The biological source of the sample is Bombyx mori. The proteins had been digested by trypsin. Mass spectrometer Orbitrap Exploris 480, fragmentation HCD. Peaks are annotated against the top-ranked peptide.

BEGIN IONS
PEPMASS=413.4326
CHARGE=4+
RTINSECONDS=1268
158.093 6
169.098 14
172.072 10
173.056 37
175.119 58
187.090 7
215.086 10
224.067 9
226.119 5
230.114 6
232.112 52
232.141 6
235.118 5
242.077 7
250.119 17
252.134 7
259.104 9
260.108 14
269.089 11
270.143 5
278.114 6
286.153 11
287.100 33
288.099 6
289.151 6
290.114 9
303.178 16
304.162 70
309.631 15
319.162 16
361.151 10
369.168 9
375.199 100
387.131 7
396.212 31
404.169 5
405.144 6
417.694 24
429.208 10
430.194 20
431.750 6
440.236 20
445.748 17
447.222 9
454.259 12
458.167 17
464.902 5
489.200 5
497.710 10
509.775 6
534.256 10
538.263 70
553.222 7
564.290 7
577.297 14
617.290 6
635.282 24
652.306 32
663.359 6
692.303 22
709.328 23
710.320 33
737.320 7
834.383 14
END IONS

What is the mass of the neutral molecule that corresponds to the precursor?
It comes to 1649.701 Da, via (m/z − 1.00728) × 4.

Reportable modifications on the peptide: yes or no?
Yes - carbamidomethylation on C1, carbamidomethylation on C7 and carbamidomethylation on C9.

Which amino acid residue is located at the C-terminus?
R, that is, arginine.

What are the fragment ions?
y(1) +R 175.119
y(2) +G 232.141
y(3) +A 303.178
y(4) +H 440.236
y(5) +H 577.297
y(5)++ 289.151
y(6) +C[Carbamidomethyl] 737.320
y(6)++ 369.168
y(7) +P 834.383
y(7)++ 417.694
y(8)++ +C[Carbamidomethyl] 497.710
b(2) +C[Carbamidomethyl]V 260.108
y(1)-NH3 158.093
y(3)-NH3 286.153
y(8)-NH3++ 489.200
y(9)-NH3++ 553.222
a(2) 232.112
internal PAT-H2O 252.134
internal PAT 270.143

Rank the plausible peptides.
C[Carbamidomethyl]VPATQC[Carbamidomethyl]PC[Carbamidomethyl]HHAGR, high, 99%
Probable co-eluting peptide: NSKPHVQVQTSQGDK, 4+, precursor 413.97. Ions: y(3) 319.162, y(4) 447.222, y(5) 534.256, b(5) 564.290, b(6) 663.359